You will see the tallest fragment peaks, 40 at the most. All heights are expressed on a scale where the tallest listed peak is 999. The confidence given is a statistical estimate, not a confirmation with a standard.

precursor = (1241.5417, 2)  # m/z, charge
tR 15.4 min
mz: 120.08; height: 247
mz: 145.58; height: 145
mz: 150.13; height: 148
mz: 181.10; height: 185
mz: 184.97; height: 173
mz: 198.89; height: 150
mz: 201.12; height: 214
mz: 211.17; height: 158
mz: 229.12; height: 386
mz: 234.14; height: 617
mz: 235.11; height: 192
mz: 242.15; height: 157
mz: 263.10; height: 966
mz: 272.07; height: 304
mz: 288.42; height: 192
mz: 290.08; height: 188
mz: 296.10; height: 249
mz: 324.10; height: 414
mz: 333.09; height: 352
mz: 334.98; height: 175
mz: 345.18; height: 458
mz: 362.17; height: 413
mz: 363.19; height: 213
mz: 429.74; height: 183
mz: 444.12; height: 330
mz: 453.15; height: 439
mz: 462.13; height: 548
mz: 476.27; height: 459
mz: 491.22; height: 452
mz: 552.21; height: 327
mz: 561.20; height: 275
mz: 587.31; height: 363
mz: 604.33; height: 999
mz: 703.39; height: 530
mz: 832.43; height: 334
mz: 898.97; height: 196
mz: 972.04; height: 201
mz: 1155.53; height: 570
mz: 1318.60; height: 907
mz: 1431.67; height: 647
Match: FDVEC[Carbamidomethyl]GDEVLYC[Carbamidomethyl]YEVQLESK (firm, 99%)
Mods: carbamidomethylation on C5 and carbamidomethylation on C12 | Calculated monoisotopic mass: 2481.0716 Da | Intensity explained: 82% | Bonds covered: 12 of 19 | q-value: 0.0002 | Precursor neutral mass: 2481.069 Da
Fragment annotation: 604.33 [y5]; 263.10 [b2]; 1318.60 [y10]; 1431.67 [y11]; 234.14 [y2]; 1155.53 [y9]; 462.13 [internal-EC[Carbamidomethyl]GD]; 703.39 [y6]; 476.27 [y4]; 345.18 [y3-H2O]; 491.22 [b4]; 453.15 [internal-C[Carbamidomethyl]YE]; 324.10 [internal-YC[Carbamidomethyl]]; 362.17 [b3]; 229.12 [internal-VE]; 587.31 [y5-NH3]; 333.09 [internal-C[Carbamidomethyl]GD]; 832.43 [y7]; 552.21 [internal-C[Carbamidomethyl]YEV]; 272.07 [internal-EC[Carbamidomethyl]-H2O]; 296.10 [internal-YC[Carbamidomethyl]-CO]; 120.08 [F immonium]; 201.12 [internal-VE-CO]; 363.19 [y3]; 235.11 [a2]; 290.08 [internal-EC[Carbamidomethyl]]

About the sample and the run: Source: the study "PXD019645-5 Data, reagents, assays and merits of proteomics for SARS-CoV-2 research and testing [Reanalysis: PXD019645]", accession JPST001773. Cleavage enzyme: trypsin. Data acquired on Orbitrap Fusion Lumos.